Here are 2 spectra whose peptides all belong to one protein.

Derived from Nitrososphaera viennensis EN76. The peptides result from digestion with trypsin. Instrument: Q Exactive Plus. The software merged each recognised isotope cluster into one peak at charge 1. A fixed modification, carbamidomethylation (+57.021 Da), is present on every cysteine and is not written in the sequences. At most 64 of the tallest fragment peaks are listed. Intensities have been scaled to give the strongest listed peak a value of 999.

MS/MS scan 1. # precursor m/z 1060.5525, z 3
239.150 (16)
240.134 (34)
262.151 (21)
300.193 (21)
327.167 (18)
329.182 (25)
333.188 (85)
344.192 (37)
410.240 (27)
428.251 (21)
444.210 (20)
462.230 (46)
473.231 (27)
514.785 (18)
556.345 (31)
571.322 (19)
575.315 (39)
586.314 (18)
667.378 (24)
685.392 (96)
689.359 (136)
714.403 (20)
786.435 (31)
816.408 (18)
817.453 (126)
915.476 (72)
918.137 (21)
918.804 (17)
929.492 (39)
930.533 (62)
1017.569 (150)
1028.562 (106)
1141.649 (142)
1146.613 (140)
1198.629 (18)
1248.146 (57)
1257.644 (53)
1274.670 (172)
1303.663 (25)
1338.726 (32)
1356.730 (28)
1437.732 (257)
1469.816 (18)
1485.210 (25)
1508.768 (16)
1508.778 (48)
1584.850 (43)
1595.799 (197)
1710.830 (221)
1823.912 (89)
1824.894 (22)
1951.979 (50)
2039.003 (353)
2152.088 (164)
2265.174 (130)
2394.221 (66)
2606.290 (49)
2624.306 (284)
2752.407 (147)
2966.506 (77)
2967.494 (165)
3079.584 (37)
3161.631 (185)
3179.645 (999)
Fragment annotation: y2 +SR 262.15, y3 +A 333.19, y4 +E 462.23, y5 +L 575.32, y6 +N 689.36, y7 +K 817.45, y8 +L 930.53, y9 +S 1017.57, y10 +E 1146.61, y11 +Q 1274.67, y12 +Y 1437.73, y13 +A 1508.77, y14 +S 1595.80, y15 +D 1710.83, y16 +I 1823.91, y17 +Q 1951.98, y18 +S 2039.00, y19 +I 2152.09, y20 +L 2265.17, y21 +E 2394.22, y22^2+ +T 1248.15, y23 +E 2624.31, y24 +K 2752.41, y26 +SQ 2967.49, b3 +VLS 300.19, b4 +Q 428.25, b5 +K 556.35, b6 +E 685.39, b7 +T 786.44, b8 +E 915.48, b9 +L 1028.56, b9^2+ 514.79, b10 +I 1141.65, b10^2+ 571.32, b12 +SQ 1356.73, b13 +I 1469.82, b14 +D 1584.85, y11-NH3 1257.64, y23-H2O 2606.29, b4-H2O 410.24, b6-H2O 667.38, b12-H2O 1338.73, p 3179.65, LSQ internal 329.18, SQK internal 344.19, SQID internal 444.21
First choice: VLSQKETELISQIDSAYQESLKNLEASR
Posterior probability: 0.99
Alternative assignments: none

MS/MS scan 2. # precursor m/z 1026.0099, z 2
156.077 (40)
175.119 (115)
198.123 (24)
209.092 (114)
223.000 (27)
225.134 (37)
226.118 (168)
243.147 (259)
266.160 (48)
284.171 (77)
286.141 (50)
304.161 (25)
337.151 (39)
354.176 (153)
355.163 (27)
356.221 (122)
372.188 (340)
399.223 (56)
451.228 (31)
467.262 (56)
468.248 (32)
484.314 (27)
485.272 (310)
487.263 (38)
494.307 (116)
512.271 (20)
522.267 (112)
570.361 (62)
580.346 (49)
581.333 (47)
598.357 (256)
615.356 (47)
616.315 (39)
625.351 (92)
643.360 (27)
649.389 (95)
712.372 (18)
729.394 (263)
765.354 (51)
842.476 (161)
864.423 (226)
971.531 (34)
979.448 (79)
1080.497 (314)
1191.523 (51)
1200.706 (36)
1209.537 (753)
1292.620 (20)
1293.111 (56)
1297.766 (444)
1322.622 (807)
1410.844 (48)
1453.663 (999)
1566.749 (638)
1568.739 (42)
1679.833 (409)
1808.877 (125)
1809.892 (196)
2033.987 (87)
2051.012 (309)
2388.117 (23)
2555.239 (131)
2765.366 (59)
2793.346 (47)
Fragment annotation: y1 +R 175.12, y2 +E 304.16, y3 +F 451.23, y4 +A 522.27, y6 +NE 765.35, y7 +V 864.42, y8 +D 979.45, y9 +T 1080.50, y10 +E 1209.54, y11 +I 1322.62, y12 +M 1453.66, y13 +L 1566.75, y14 +L 1679.83, y15 +E 1808.88, b2 +NK 243.15, b3 +E 372.19, b4 +L 485.27, b5 +L 598.36, b6 +M 729.39, b7 +I 842.48, b8 +E 971.53, y10-H2O 1191.52, b2-H2O 225.13, b2-NH3 226.12, b3-H2O 354.18, b3-NH3 355.16, b4-H2O 467.26, b4-NH3 468.25, b5-H2O 580.35, b5-NH3 581.33, b6-NH3 712.37, a5 570.36, p 2051.01, ELL internal 356.22, KELL internal 484.31, y15 isotope 1809.89
First choice: NKELLMIETDVNEAFER
Posterior probability: 0.99
Alternative assignments: none

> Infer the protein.
A-type ATP synthase subunit E (atpE, A0A060HIZ5).

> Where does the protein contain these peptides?
VLSQKETELISQIDSAYQESLKNLEASR (14-41), NKELLMIETDVNEAFER (76-92).

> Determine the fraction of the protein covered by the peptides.
45 of the 208 residues, or 22%.